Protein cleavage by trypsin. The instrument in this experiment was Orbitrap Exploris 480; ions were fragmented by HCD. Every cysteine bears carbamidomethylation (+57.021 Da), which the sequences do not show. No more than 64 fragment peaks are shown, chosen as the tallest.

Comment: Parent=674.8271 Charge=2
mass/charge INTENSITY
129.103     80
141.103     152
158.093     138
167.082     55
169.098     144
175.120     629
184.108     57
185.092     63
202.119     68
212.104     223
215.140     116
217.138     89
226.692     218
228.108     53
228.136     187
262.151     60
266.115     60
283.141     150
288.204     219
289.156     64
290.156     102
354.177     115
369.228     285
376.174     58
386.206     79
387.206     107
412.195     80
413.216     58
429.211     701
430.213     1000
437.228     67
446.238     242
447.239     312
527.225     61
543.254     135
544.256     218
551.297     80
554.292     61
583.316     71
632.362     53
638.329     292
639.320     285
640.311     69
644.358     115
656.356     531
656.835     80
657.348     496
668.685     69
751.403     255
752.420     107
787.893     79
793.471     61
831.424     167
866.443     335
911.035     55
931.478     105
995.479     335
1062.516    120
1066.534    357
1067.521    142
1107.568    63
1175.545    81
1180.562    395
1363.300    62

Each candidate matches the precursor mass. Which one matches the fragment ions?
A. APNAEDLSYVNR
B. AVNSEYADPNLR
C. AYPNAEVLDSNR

A, that is, APNAEDLSYVNR. Number of matched b and y ions: 12 for A, 3 for B and 2 for C.

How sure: 99%
Marked peaks: y1 (175.120); y10 (1180.562); y9 (1066.534); y7 (866.443); y8 (995.479); y5 (638.329); y11²⁺ (639.320); y6 (751.403); a2 (141.103); b3 (283.141); b2 (169.098); y1-NH3 (158.093); b4 (354.177); y4 (551.297); b3-NH3 (266.115)